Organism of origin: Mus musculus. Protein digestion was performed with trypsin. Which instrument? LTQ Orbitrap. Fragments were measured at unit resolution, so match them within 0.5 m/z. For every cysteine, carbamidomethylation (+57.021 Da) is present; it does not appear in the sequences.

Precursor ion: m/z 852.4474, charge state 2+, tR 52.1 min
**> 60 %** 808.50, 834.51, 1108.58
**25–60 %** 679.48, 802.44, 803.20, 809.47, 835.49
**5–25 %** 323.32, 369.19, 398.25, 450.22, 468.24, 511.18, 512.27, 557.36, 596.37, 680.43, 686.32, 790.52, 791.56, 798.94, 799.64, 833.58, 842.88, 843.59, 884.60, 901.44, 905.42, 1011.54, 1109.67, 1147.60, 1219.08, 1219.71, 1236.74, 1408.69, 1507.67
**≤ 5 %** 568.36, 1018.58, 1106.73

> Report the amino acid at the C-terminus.
K, lysine.

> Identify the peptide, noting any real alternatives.
VPVGDQPPDIEYQIK[+6.0201] - 0.99

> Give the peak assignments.
450.22,b5-H2O
468.24,b5
557.36,y4
568.36,a6
596.37,b6
686.32,y5
790.52,b8
791.56,b8 13C
799.64,y6
803.20,y14²⁺
843.59,parent-H2O²⁺
905.42,b9
1011.54,y8
1018.58,b10
1108.58,y9
1109.67,y9 13C
1147.60,b11
1219.71,y10-NH3
1236.74,y10
1408.69,y12
1507.67,y13

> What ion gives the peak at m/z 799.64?
It is y6 at m/z 799.64: the last 6 residues (IEYQIK), charge 1+.

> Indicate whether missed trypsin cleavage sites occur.
Count: 0.

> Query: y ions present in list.
y4, y5, y6, y8, y9, y10, y12, y13 and y14.